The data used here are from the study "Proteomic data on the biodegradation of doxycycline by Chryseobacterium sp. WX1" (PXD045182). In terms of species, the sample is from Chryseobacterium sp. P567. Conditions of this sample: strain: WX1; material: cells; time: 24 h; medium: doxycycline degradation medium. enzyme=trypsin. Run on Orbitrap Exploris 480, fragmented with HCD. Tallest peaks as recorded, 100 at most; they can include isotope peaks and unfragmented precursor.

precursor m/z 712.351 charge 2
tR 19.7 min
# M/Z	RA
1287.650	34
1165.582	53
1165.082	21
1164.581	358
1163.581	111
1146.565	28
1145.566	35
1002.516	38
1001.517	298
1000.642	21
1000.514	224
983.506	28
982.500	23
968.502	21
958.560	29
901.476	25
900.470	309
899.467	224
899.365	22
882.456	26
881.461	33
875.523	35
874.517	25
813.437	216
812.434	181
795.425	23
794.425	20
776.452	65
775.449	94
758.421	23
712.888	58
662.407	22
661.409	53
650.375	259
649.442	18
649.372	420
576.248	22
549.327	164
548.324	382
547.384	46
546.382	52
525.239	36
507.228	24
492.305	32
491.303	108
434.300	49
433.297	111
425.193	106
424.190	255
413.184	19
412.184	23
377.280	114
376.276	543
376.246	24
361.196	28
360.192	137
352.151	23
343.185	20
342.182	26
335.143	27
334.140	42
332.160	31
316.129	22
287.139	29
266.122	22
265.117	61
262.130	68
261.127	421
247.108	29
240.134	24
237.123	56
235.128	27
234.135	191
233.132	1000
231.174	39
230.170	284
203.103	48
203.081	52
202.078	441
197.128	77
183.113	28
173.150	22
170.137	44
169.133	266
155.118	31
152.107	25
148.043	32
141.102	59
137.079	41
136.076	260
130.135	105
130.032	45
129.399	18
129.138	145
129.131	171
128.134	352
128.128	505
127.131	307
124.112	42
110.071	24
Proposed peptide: M[Oxidation]IYTSYTGDK[TMT6plex] (confidence 0.99)
Modified residues: oxidation on M1 and a TMT 6/10/11-plex tag on K10; Elemental formula: C60[13C]4H99N12[15N]O21S; Monoisotopic mass: 1422.6904 Da; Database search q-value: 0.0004; Source protein: S9 family peptidase (EU348_11230, A0A411DMX8); Location: 288-297; Measured neutral mass: 1422.687 Da; Order not fixed by the main ion series: M1-I2
Fragment annotation: 376.276 [y1+]; 491.303 [y2+]; 548.324 [y3+]; 649.372 [y4+]; 812.434 [y5+]; 899.467 [y6+]; 1000.514 [y7+]; 1163.581 [y8+]; 261.127 [b2+]; 424.190 [b3+]; 525.239 [b4+]; 794.425 [y5-H2O+]; 881.461 [y6-H2O+]; 982.500 [y7-H2O+]; 1145.566 [y8-H2O+]; 197.128 [b2-CH4SO+]; 360.192 [b3-CH4SO+]; 507.228 [b4-H2O+]; 233.132 [a2+]; 237.123 [internal YT-CO]; 247.108 [internal YT-H2O]; 265.117 [internal YT]; 334.140 [internal YTS-H2O]; 352.151 [internal YTS]; 136.076 [immonium Y]; 230.170 [whole tag]; 127.131 [reporter]; 128.128 [reporter]; 128.134 [reporter]; 129.131 [reporter]; 129.138 [reporter]; 130.135 [reporter]; 137.079 [immonium Y isotope]; 231.174 [whole tag isotope]; 234.135 [a2+ isotope]; 262.130 [b2+ isotope]; 266.122 [internal YT isotope]; 361.196 [b3-CH4SO+ isotope]; 377.280 [y1+ isotope]; 425.193 [b3+ isotope]; 492.305 [y2+ isotope]; 549.327 [y3+ isotope]; 650.375 [y4+ isotope]; 983.506 [y7-H2O+ isotope]; 1146.565 [y8-H2O+ isotope]